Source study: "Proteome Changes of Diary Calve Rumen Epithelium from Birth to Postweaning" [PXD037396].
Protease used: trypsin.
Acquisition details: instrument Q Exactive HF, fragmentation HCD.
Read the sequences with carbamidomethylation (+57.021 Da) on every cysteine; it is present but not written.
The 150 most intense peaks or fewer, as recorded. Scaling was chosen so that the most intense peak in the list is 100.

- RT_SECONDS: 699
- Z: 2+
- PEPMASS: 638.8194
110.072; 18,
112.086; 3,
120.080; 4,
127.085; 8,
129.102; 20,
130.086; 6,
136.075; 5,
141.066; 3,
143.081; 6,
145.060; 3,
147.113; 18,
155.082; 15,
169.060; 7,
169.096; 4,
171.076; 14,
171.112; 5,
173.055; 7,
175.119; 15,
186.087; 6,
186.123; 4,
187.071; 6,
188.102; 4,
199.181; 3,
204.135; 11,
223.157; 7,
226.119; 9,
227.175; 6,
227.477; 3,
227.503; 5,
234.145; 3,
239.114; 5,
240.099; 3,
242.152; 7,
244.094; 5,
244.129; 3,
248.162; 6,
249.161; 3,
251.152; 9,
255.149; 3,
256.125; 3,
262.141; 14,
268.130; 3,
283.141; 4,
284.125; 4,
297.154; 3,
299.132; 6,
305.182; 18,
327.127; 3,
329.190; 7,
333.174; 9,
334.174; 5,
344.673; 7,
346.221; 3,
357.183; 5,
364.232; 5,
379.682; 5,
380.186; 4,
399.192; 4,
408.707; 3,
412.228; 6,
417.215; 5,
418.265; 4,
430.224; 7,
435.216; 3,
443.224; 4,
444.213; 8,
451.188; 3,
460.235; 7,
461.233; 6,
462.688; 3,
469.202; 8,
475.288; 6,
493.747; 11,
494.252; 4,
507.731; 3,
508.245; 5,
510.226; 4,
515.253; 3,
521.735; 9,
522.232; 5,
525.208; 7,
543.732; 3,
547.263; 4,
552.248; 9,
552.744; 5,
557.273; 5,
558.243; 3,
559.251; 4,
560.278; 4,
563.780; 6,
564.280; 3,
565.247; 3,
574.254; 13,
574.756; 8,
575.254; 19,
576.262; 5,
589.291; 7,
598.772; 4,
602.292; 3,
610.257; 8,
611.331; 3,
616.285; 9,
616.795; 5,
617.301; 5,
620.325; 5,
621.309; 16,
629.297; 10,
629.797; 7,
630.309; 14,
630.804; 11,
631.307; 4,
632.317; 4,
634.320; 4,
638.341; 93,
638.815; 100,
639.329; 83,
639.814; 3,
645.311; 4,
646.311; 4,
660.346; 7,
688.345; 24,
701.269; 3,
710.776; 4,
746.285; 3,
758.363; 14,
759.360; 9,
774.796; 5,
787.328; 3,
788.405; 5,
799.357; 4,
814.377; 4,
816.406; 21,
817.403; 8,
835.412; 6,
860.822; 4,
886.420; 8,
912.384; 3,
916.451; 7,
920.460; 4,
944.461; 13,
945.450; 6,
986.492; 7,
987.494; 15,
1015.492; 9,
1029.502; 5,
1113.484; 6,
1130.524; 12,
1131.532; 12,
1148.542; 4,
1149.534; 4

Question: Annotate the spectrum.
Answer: 638.815 precursor²⁺ | 688.345 b6 | 816.406 b7 | 129.102 y1-H2O | 575.254 b5 | 147.113 y1 | 262.141 y2 | 630.309 precursor-NH3²⁺ | 944.461 b8 | 1131.532 b10 13C | 1130.524 b10 | 552.248 y10-NH3²⁺ | 1015.492 b9 | 333.174 y3 | 817.403 b7 13C | 444.213 b4 | 329.190 a3 | 589.291 y5 | 660.346 a6 | 344.673 b6²⁺ | 130.086 y1-NH3 | 1113.484 b10-NH3 | 357.183 b3 | 576.262 b5 13C | 508.245 b9²⁺ | 417.215 y7²⁺ | 788.405 a7 | 334.174 y3 13C | 443.224 y4-H2O | 547.263 a5 | 920.460 y8 | 558.243 b5-NH3 | 112.086 Imm-R-NH3 | 408.707 b7²⁺ | 244.129 y2-H2O

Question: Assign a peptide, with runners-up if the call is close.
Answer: RAESMLQQADK (0.99)

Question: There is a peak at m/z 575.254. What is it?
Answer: That's b5 at m/z 575.254, in other words the first 5 residues (RAESM), charge 1+.

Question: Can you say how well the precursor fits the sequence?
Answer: Calculated m/z 638.8193 implies an error of +0.1 ppm.